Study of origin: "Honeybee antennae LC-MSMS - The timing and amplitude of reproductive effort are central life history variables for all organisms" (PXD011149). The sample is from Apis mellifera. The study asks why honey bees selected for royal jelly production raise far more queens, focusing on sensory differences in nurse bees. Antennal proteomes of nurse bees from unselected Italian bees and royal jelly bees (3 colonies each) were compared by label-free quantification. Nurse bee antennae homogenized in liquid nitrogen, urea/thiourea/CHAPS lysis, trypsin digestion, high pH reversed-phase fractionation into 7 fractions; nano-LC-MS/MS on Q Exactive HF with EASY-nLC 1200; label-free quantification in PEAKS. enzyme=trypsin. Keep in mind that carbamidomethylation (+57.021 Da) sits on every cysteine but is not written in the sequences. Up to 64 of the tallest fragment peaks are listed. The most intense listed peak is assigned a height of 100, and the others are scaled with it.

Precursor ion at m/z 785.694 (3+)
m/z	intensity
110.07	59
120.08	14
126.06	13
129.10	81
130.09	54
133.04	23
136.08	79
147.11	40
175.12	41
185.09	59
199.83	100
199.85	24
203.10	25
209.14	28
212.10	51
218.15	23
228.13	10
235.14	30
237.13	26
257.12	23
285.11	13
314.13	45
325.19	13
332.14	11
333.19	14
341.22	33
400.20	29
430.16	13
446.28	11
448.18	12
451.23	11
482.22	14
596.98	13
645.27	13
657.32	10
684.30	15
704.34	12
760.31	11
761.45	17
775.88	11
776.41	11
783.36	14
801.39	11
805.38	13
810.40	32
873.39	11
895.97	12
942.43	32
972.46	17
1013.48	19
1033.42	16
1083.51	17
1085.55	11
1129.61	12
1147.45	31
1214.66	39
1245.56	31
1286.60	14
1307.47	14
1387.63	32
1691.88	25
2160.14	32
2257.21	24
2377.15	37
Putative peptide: TTELDSGTYTCIAHTELDEAK (prob. 99%)
Monoisotopic mass: 2354.0584 Da; Bond coverage: 9 of 20; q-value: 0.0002; Source protein: Neuroglian isoform X1 (411829, A0A7M7MKH7); Neutral mass: 2354.060 Da
Identified fragments:
110.07	59	imm. H
120.08	14	?
126.06	13	?
129.10	81	y1-H2O
130.09	54	y1-NH3
133.04	23	imm. C(cam)
136.08	79	imm. Y
147.11	40	y1
175.12	41	?
185.09	59	b2-H2O
199.83	100	?
199.85	24	?
203.10	25	b2
209.14	28	?
212.10	51	?
218.15	23	y2
228.13	10	?
235.14	30	?
237.13	26	?
257.12	23	?
285.11	13	?
314.13	45	b3-H2O
325.19	13	?
332.14	11	b3
333.19	14	?
341.22	33	?
400.20	29	?
430.16	13	?
446.28	11	?
448.18	12	?
451.23	11	?
482.22	14	?
596.98	13	?
645.27	13	?
657.32	10	?
684.30	15	?
704.34	12	y6
760.31	11	?
761.45	17	?
775.88	11	?
776.41	11	?
783.36	14	?
801.39	11	?
805.38	13	y7
810.40	32	?
873.39	11	?
895.97	12	?
942.43	32	?
972.46	17	?
1013.48	19	y9
1033.42	16	?
1083.51	17	?
1085.55	11	?
1129.61	12	?
1147.45	31	?
1214.66	39	?
1245.56	31	?
1286.60	14	y11
1307.47	14	?
1387.63	32	y12
1691.88	25	?
2160.14	32	?
2257.21	24	?
2377.15	37	?